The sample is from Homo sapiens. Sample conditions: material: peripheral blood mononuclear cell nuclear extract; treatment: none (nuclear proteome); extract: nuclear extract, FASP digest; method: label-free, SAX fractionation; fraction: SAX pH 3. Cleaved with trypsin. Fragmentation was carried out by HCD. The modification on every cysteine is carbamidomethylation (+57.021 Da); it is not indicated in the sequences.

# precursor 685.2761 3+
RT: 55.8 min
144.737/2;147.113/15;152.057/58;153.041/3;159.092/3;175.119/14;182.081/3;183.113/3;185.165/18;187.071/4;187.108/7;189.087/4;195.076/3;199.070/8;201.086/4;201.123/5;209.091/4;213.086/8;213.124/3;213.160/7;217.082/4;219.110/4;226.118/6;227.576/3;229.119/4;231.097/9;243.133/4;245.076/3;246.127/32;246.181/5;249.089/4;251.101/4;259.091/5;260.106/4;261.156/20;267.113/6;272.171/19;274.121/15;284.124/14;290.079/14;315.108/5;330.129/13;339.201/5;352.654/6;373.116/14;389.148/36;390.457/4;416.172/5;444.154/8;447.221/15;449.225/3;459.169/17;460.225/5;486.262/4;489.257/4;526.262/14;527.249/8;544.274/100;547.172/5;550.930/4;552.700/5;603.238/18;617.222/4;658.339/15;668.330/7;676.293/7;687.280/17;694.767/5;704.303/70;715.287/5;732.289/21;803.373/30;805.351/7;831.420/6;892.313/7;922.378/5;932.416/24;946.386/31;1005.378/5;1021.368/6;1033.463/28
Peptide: CLDVDECETEVCPGENK
Match confidence: 99%
Modified residues: only the fixed ones | Molecular formula: C80H128N22O35S3 | Precursor error: -0.5 ppm | Bond coverage: 13 of 16 | Precursor neutral mass: 2052.806 Da | Order not shown by the fragments: C1-L2, V4-D5, G14-E15
Fragment assignments: 147.113 y1+ | 187.071 GE internal | 201.123 LD-CO internal | 213.086 ET-H2O internal | 217.082 DE-CO internal | 229.119 LD internal | 231.097 ET internal | 245.076 DE internal | 246.127 a2+ | 260.106 VC internal | 261.156 y2+ | 274.121 b2+ | 284.124 PGE internal | 290.079 EC internal | 330.129 DVD internal | 352.654 y6++ | 389.148 b3+ | 444.154 CPGE internal | 447.221 y4+ | 459.169 DVDE internal | 526.262 y5-H2O+ | 527.249 y5-NH3+ | 544.274 y5+ | 603.238 b5+ | 687.280 y6-NH3+ | 704.303 y6+ | 732.289 b6+ | 803.373 y7+ | 892.313 b7+ | 932.416 y8+ | 1021.368 b8+ | 1033.463 y9+